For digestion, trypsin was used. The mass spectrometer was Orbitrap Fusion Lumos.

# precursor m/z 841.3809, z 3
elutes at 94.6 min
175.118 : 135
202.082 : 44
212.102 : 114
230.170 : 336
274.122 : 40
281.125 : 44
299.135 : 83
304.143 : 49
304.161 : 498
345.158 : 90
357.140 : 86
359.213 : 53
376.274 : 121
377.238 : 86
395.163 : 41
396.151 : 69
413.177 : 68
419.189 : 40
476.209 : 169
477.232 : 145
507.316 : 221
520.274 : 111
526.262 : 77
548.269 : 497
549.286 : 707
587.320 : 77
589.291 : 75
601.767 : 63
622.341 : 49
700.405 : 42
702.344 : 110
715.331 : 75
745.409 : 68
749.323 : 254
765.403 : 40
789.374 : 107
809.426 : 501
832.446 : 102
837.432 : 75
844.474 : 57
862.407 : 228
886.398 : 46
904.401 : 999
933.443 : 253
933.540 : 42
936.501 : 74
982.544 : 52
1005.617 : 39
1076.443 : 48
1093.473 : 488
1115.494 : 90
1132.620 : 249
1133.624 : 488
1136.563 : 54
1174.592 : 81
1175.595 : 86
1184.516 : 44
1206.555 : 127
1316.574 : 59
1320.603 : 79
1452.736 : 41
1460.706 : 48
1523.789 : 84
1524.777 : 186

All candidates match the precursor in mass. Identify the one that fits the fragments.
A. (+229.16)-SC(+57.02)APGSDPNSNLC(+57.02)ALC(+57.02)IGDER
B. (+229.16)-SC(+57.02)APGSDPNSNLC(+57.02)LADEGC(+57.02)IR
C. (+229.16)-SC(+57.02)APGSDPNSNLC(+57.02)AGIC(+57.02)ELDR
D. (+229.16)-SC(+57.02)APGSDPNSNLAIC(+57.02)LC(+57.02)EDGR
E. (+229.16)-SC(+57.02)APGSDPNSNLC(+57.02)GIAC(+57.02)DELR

Best fit: A

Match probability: 99%
Fragment annotation:
  904.401 b7
  304.161 y2
  548.269 b3
  1093.473 y9
  230.170 whole tag
  749.323 y6
  933.443 y8
  862.407 y7
  476.209 y4
  477.232 b2
  175.118 y1
  1206.555 y10
  212.102 int PN
  520.274 a3
  702.344 b5
  789.374 b6
  1115.494 b9
  345.158 int LC(+57.02)A
  357.140 int PGSD
  299.135 int PNS
  1320.603 y11
  526.262 int PNSNL
  589.291 y5
  413.177 int PNSN
  1316.574 b11
  1076.443 y9-NH3
  886.398 b7-H2O
  202.082 int NS
  1184.516 b10-H2O
  281.125 int PNS-H2O
  274.122 int LC(+57.02)
  419.189 y3
Likely also present: (+229.16)-FGDPVVQSDMK(+229.16) (2+, m/z 840.96): y1 376.274, y2 507.316, b3 549.286, y3 622.341, b5 745.409, y5 837.432, b6 844.474, y6 936.501, y8 1132.620, b9 1174.592